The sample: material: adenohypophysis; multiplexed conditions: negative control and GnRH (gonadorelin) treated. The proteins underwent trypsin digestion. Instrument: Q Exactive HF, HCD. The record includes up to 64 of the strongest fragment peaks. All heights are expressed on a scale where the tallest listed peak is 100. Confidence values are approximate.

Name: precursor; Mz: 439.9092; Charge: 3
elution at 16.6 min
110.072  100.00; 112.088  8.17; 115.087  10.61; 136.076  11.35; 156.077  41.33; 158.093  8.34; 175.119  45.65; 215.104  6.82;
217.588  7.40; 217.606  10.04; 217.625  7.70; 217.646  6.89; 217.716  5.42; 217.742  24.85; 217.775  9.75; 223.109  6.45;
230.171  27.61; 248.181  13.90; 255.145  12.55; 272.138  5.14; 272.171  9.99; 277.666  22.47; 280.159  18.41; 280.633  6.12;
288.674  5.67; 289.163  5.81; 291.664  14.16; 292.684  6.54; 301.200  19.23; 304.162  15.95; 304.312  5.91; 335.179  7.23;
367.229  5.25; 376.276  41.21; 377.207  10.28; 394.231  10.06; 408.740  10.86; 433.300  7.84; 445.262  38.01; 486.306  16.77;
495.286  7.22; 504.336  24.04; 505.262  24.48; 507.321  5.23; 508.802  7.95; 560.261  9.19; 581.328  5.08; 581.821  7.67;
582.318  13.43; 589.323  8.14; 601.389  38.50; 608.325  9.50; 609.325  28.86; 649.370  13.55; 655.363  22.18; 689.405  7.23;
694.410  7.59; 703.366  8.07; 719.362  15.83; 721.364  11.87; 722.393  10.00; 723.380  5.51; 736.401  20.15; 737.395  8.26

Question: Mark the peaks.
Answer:
imm(H)	110.072
imm(R-NH3)	112.088
imm(Y)	136.076
y1-NH3	158.093
y1	175.119
whole tag	230.171
y2-NH3	255.145
y2	272.171
b4++	291.664
b5++	335.179
b3	445.262
y4	486.306
b4	582.318
y5	649.370
y6	736.401

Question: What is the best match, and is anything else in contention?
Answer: (+229.16)-ASGHSYTLPR
Posterior probability: 99%

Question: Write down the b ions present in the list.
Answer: b3, b4 and b5.